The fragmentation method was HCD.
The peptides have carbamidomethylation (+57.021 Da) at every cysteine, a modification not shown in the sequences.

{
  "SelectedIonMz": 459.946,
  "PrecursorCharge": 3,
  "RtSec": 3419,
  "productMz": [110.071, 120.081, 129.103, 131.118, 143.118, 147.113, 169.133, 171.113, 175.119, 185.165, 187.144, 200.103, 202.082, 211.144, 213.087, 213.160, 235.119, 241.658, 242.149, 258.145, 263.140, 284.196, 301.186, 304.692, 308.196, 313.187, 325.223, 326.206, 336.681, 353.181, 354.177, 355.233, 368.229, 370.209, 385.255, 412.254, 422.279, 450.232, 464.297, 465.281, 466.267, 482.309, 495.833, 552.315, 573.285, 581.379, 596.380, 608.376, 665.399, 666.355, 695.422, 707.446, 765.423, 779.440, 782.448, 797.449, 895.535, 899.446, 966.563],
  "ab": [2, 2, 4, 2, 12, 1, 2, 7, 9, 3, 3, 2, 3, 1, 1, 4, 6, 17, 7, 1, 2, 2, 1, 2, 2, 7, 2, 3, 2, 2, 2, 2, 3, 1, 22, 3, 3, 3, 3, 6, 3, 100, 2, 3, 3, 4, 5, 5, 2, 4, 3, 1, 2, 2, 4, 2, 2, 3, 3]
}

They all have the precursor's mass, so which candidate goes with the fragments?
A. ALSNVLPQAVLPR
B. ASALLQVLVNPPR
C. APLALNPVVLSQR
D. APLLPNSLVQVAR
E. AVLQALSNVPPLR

Choose E, AVLQALSNVPPLR. Count of matched b and y ions: 3 for A, 2 for B, 1 for C, 1 for D and 14 for E.

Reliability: 99%
Ions assigned: 143.118 (a2+), 171.113 (b2+), 175.119 (y1+), 185.165 (internal VL-CO), 200.103 (internal QA), 202.082 (internal SN), 211.144 (internal PL), 213.160 (internal VL), 241.658 (y4++), 242.149 (internal LQ), 284.196 (b3+), 308.196 (internal PPL), 313.187 (internal LQA), 368.229 (y3-NH3+), 385.255 (y3+), 412.254 (b4+), 464.297 (y4-H2O+), 465.281 (b5-H2O+), 466.267 (b5-NH3+), 482.309 (y4+), 581.379 (y5+), 596.380 (b6+), 665.399 (b7-H2O+), 695.422 (y6+), 765.423 (y7-NH3+), 779.440 (b8-H2O+), 782.448 (y7+), 797.449 (b8+), 895.535 (y8+), 966.563 (y9+)